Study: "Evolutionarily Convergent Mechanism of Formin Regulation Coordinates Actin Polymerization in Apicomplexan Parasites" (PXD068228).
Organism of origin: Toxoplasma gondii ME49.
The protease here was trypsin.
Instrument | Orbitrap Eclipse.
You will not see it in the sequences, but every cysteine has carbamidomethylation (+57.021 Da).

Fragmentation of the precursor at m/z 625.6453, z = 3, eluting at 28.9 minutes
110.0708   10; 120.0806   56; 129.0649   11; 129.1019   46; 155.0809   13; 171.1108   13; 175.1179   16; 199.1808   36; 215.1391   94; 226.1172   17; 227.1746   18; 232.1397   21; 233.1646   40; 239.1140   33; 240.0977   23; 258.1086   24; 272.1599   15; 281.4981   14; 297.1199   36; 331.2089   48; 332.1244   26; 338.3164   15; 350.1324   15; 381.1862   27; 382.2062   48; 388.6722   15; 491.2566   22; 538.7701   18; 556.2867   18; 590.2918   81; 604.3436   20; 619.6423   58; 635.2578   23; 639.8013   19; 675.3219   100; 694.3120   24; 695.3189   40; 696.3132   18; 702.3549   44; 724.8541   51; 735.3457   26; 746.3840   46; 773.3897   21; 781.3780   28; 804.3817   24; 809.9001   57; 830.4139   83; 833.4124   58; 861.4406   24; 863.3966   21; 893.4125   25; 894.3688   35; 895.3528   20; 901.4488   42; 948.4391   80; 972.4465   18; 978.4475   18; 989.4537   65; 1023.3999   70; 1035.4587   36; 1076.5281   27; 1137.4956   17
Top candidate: QQGLVASDKDSGVGSDVGR
ID confidence: confident
PTMs: none; Precursor error: +0.6 ppm; Explained intensity: 38%; Organism: Toxoplasma gondii; Order taken from the database: G3-L4, S7-D8, G12-V13, G14-D16
Annotated peaks:
175.1179 → y1
232.1397 → y2
239.1140 → b2-H2O
240.0977 → b2-NH3
297.1199 → b3-NH3
331.2089 → y3
538.7701 → y11^2+
590.2918 → y6
619.6423 → precursor-H2O^3+
639.8013 → y13^2+
675.3219 → y14^2+
724.8541 → y15^2+
746.3840 → y8
781.3780 → b8-H2O
809.9001 → y17^2+
833.4124 → y9
948.4391 → y10
1076.5281 → y11
Likely also present: DSFAGAGEVQGGR (2+), giving b3 350.1324, y7 702.3549, y8 773.3897, y9 830.4139, y10 901.4488